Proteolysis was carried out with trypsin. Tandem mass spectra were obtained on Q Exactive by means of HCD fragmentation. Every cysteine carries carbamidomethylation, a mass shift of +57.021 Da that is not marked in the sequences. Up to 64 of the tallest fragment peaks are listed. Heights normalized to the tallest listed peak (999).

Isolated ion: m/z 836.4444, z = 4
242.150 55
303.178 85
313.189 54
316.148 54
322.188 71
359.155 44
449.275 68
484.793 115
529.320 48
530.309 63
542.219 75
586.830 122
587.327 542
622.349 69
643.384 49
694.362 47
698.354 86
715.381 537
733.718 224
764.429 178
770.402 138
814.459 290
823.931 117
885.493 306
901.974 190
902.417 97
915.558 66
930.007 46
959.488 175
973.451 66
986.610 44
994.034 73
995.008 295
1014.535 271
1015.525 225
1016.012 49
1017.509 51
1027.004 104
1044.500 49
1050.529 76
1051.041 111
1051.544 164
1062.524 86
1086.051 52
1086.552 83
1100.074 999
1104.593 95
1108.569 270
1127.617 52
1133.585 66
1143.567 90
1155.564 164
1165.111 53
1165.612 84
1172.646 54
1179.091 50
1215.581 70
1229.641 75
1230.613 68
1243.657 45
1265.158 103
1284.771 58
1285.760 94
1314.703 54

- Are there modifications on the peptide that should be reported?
  No, nothing to report.

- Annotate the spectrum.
  242.150 is int IQ, 303.178 is y2, 359.155 is int TAAD, 449.275 is b9-H2O^2+, 484.793 is b10-H2O^2+, 529.320 is b11^2+, 530.309 is y4, 542.219 is int PSQND, 586.830 is b12^2+, 587.327 is y5, 622.349 is b13^2+, 698.354 is y6-NH3, 715.381 is y6, 764.429 is b16^2+, 814.459 is y7, 885.493 is y8, 915.558 is b9, 930.007 is b19^2+, 994.034 is b20^2+, 1014.535 is y9, 1050.529 is y19^2+, 1086.051 is y20^2+, 1086.552 is y20^2+ isotope, 1108.569 is b22^2+, 1127.617 is y10, 1143.567 is y21^2+, 1165.111 is b23^2+, 1165.612 is b23^2+ isotope, 1172.646 is b12, 1179.091 is y22^2+, 1229.641 is b24^2+, 1265.158 is b25^2+

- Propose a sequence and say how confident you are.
  #1 KSVVTTVVTAADAAGRFPSQNDLEAVQGNIQR	secure